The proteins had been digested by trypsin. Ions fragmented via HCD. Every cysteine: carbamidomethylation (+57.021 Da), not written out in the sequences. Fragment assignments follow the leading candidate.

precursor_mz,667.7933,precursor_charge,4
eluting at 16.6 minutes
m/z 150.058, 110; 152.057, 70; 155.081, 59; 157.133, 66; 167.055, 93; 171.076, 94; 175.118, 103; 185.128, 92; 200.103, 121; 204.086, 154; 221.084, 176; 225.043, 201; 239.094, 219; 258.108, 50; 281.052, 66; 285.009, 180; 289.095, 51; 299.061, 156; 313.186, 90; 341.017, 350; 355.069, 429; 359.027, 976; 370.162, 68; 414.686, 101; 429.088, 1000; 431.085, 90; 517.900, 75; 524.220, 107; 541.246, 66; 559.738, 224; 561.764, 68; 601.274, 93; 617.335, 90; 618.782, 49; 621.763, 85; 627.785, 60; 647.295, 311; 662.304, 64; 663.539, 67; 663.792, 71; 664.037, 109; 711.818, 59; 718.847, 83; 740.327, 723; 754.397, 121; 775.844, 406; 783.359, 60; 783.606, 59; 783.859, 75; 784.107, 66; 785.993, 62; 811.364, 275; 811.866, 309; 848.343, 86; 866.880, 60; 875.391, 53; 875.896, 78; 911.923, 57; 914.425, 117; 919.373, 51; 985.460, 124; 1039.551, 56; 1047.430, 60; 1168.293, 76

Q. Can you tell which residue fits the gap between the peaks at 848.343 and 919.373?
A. Taking the difference yields 71.030, in agreement with alanine (A), residue mass 71.037.

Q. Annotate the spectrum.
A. 175.118 (y1 +R); 617.335 (y5); 754.397 (y6 +H); 914.425 (y7 +C); 985.460 (y8 +A); 561.764 (y9^2 +H); 618.782 (y11^2 +GG); 647.295 (y12^2 +G); 711.818 (y13^2 +E); 740.327 (y14^2 +G); 775.844 (y15^2 +A); 811.364 (y16^2 +A); 541.246 (y16^3); 875.391 (y17^2 +Q); 785.993 (y22^3); 621.763 (y23^4 +Q); 185.128 (b2 +LA); 313.186 (b3 +Q); 601.274 (b5 +CQ); 848.343 (b7 +SC); 919.373 (b8 +A); 1047.430 (b9 +Q); 866.880 (y17-NH3^2); 157.133 (a2); 663.539 (parent-NH3^4); 200.103 (int AAG); 258.108 (int AGE); 663.792 (parent-NH3^4 13C); 664.037 (parent-NH3^4 13C2); 811.866 (y16^2 13C); 875.896 (y17^2 13C)

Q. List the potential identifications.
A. LAQCQSCAQAAGEGGGHACHSQQVR
Match confidence: 99%